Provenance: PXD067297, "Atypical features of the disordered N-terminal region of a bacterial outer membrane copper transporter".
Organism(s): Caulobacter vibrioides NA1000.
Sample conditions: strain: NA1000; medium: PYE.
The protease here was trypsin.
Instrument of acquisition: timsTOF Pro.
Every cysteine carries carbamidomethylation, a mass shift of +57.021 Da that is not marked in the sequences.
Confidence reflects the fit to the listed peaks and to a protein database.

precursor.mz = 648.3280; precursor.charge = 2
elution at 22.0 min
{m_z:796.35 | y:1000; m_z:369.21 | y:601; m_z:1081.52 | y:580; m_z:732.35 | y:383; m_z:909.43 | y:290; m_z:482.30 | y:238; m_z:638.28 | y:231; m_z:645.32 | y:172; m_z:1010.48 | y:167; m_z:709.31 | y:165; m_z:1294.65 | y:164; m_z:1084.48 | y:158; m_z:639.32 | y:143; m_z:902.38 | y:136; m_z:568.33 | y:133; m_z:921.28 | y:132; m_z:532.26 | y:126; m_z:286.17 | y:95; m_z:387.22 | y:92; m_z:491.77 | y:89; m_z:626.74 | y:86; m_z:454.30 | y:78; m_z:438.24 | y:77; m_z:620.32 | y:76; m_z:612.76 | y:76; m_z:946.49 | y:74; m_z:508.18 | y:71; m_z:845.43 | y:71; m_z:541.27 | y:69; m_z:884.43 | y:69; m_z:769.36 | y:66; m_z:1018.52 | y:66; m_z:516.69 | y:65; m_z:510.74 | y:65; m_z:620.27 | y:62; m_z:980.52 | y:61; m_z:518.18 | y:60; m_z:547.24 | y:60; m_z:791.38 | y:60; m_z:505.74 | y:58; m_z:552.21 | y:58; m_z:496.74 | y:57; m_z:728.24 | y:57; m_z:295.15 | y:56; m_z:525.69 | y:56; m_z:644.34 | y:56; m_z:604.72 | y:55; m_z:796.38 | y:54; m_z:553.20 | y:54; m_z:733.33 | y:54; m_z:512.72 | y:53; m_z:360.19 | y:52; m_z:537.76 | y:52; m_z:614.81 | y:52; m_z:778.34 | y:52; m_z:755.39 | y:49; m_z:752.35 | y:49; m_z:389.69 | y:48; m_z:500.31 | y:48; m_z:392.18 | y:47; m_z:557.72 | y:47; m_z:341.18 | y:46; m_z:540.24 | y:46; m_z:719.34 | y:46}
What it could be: {"TLATISATDQM[Oxidation]K": "high, 99%"}
Molecular formula: C53H94N14O21S | Precursor error: -1.9 ppm | Share of listed intensity explained: 62% | Bond coverage: 6 of 11 | Source protein: Acetylornithine aminotransferase 1 (argD1, Q9AAL3) | Position in protein: 132-143 | Organism: Caulobacter vibrioides | Order not shown by the fragments: T1-L2, T8-K12
Explained peaks:
638.28 → y5
709.31 → y6
796.35 → y7
909.43 → y8
1010.48 → y9
505.74 → y9++
1081.52 → y10
541.27 → y10++
286.17 → b3
387.22 → b4
500.31 → b5
620.27 → y5-H2O
645.32 → y6-CH4SO
732.35 → y7-CH4SO
778.34 → y7-H2O
845.43 → y8-CH4SO
946.49 → y9-CH4SO
496.74 → y9-H2O++
532.26 → y10-H2O++
369.21 → b4-H2O
482.30 → b5-H2O
639.32 → precursor-H2O++